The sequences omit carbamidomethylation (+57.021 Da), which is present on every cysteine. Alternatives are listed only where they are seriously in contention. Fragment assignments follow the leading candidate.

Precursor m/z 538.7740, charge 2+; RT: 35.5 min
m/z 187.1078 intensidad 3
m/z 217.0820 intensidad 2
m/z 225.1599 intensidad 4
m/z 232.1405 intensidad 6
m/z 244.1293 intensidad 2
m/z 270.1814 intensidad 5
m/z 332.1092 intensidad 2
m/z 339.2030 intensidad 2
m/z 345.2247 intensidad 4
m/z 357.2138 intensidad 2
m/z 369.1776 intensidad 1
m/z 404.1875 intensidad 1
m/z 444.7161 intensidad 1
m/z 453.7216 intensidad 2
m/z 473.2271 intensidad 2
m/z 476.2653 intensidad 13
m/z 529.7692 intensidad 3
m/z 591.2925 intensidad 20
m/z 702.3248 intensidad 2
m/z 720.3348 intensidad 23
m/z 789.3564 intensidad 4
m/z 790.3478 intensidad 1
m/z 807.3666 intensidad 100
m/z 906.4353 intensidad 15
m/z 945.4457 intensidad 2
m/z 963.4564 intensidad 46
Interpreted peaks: [(187.1078, "internal-VS"), (217.0820, "internal-SE"), (232.1405, "y_2"), (244.1293, "internal-GVS"), (270.1814, "b_3"), (332.1092, "internal-SED"), (339.2030, "b_4-18"), (345.2247, "y_3"), (357.2138, "b_4"), (404.1875, "y_7^2+"), (444.7161, "y_8-18^2+"), (453.7216, "y_8^2+"), (473.2271, "y_9-18^2+"), (476.2653, "y_4"), (529.7692, "precursor-18^2+"), (591.2925, "y_5"), (702.3248, "y_6-18"), (720.3348, "y_6"), (789.3564, "y_7-18"), (790.3478, "y_7-17"), (807.3666, "y_7"), (906.4353, "y_8"), (945.4457, "y_9-18"), (963.4564, "y_9")]
Peptide candidates:
#1 LGVSEDMLGR | 0.99
Modified residues: none | Molecular formula: C44H77N13O16S | Monoisotopic mass: 1075.5332 Da | Share of listed intensity explained: 98% | Protein: Vacuolar proton pump subunit B (CTHT_0005300, G0RY39) | Species: Chaetomium thermophilum | Measured neutral mass: 1075.533 Da | Stretches of unproven order: G9-R10

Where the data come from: organism=Thermochaetoides thermophila. Recorded for this sample: material: purified mitochondrial complex I. The proteins were cleaved with trypsin. Mass spectrometer Orbitrap Fusion Lumos, fragmentation HCD.